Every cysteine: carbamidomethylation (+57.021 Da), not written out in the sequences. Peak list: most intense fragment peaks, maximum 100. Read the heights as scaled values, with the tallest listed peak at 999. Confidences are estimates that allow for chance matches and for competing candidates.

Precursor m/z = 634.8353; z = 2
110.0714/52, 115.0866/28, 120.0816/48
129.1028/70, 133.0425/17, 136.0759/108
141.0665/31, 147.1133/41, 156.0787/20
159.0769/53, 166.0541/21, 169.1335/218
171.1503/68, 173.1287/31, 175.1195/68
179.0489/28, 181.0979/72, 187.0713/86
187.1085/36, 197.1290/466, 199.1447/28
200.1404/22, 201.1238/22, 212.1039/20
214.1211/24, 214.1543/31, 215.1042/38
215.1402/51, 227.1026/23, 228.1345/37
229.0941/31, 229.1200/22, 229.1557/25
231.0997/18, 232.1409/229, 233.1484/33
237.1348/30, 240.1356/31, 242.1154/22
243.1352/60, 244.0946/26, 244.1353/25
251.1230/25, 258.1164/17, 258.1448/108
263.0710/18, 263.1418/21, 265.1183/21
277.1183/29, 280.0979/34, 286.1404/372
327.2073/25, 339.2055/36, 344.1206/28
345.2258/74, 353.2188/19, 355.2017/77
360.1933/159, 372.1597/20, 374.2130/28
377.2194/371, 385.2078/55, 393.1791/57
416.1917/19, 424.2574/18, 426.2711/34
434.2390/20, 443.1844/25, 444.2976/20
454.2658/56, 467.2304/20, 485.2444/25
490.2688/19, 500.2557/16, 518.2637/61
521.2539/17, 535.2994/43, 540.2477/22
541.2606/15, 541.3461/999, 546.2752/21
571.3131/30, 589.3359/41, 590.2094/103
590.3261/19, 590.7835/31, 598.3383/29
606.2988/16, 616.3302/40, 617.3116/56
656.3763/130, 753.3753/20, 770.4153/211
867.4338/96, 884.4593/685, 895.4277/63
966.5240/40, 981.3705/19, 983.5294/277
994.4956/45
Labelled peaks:
y1: 175.1195
y2: 232.1409
y3: 345.2258
y4: 444.2976
y5: 541.3461
y6: 656.3763
y7: 770.4153
y8: 884.4593
y9: 983.5294
b2: 187.0713
b3: 286.1404
b4: 385.2078
y8-NH3: 867.4338
a2: 159.0769
a3: 258.1448
internal PV-CO: 169.1335
internal VV-CO: 171.1503
internal DV-CO: 187.1085
internal PV: 197.1290
internal VV: 199.1447
internal VN: 214.1211
internal DV: 215.1042
internal NN: 229.0941
internal NND: 344.1206
Candidates:
1. ADVVNNDPVIGR	near certain
Mods: none | Calculated monoisotopic mass: 1267.6521 Da | Error: +3.1 ppm | Intensity explained: 59% | Bonds covered: 10 of 11 | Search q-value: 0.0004 | Source protein: Alpha-1,4 glucan phosphorylase (pygl, Q5RKM9) | Protein positions: 740-751 | Precursor neutral mass: 1267.656 Da | Peptide ends: one end was not made by the enzyme

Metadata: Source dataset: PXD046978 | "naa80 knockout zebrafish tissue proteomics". Material from Danio rerio was analysed. The sample: material: gut; genotype: wild type. The protease here was trypsin. The measurements used Orbitrap Exploris 480 as the mass spectrometer and HCD for fragmentation.